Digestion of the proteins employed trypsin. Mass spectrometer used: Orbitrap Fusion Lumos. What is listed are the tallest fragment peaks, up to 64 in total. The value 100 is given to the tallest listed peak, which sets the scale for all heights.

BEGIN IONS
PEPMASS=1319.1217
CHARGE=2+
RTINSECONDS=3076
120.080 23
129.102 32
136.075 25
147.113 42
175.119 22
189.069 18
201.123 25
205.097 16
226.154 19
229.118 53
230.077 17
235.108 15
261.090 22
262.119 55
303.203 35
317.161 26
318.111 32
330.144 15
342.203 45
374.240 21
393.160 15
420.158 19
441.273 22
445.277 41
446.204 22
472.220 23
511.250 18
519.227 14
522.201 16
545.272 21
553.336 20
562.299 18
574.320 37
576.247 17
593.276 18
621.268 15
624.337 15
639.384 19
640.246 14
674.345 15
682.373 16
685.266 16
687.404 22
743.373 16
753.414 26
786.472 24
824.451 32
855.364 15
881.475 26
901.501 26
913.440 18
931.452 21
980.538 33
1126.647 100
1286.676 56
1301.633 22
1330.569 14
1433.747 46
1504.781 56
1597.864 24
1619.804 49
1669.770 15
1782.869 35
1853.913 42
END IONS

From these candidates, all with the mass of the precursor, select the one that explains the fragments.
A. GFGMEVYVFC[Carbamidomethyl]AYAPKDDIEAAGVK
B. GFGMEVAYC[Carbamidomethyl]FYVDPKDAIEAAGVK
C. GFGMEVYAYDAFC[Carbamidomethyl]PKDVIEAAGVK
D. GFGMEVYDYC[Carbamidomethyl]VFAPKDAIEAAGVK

C
b and y ions matched: 12 for A, 13 for B, 21 for C and 12 for D.

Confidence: 99%
Assignments: y1 at 147.113 | y3 at 303.203 | y4 at 374.240 | y5 at 445.277 | y6 at 574.320 | y7 at 687.404 | y8 at 786.472 | y9 at 901.501 | y11 at 1126.647 | y12 at 1286.676 | y13 at 1433.747 | y14 at 1504.781 | y15 at 1619.804 | y16 at 1782.869 | y17 at 1853.913 | b2 at 205.097 | b3 at 262.119 | b4 at 393.160 | b5 at 522.201 | b6 at 621.268 | b8 at 855.364 | y1-H2O at 129.102 | a6 at 593.276 | GM internal at 189.069 | EV-CO internal at 201.123 | PK internal at 226.154 | EV internal at 229.118 | YA internal at 235.108 | ME internal at 261.090 | GME internal at 318.111 | VIE internal at 342.203 | PKDVI internal at 553.336 | PKDVIE internal at 682.373 | Imm-F at 120.080 | Imm-Y at 136.075